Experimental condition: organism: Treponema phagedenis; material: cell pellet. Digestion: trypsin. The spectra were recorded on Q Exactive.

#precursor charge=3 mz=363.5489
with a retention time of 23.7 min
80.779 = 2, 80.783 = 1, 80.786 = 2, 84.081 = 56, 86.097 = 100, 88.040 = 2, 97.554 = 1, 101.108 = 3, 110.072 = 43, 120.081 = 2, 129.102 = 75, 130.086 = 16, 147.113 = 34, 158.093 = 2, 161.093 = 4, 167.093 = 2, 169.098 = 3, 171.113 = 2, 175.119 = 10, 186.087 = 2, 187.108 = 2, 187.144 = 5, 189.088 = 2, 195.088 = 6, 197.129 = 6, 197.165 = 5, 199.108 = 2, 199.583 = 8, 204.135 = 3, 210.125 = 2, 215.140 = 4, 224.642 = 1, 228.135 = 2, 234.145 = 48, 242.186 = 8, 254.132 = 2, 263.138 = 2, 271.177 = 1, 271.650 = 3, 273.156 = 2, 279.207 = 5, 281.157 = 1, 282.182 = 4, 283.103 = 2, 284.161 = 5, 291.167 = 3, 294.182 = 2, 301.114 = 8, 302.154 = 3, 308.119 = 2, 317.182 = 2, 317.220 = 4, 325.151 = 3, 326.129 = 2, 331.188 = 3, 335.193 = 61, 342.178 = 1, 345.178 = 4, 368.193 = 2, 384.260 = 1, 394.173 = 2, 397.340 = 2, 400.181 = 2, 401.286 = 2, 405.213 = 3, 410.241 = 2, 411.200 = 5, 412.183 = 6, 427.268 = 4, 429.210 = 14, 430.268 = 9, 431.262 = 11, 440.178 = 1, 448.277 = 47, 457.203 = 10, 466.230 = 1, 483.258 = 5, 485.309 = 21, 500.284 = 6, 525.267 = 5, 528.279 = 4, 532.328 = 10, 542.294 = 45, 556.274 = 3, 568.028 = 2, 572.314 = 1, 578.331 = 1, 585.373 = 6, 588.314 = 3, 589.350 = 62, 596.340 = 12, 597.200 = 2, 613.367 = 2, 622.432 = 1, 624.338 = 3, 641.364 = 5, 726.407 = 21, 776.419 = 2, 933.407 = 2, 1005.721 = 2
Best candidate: IKANDVITSK
How sure: very high
Elemental formula: C47H85N13O16
Error: +1.1 ppm
Backbone bonds with an ion: 8 of 9
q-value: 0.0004
Matched peaks: 86.097 [imm L/I], 129.102 [y1-H2O], 335.193 [y3], 84.081 [imm K-NH3], 234.145 [y2], 448.277 [y4], 542.294 [b5], 147.113 [y1], 130.086 [y1-NH3], 429.210 [int KAND], 430.268 [y4-H2O], 301.114 [int AND], 242.186 [b2], 197.129 [int IT-H2O], 187.144 [int IT-CO], 641.364 [b6], 525.267 [b5-NH3], 215.140 [int IT], 161.093 [int TS-CO], 427.268 [b4], 101.108 [imm K], 271.650 [b5++], 624.338 [b6-NH3], 317.182 [y3-H2O], 189.088 [int TS], 400.181 [int ANDV], 410.241 [b4-NH3], 158.093 [int AN-CO], 613.367 [a6], 186.087 [int AN], 776.419 [y7], 263.138 [b5-NH3++], 88.040 [imm D], 224.642 [y4++]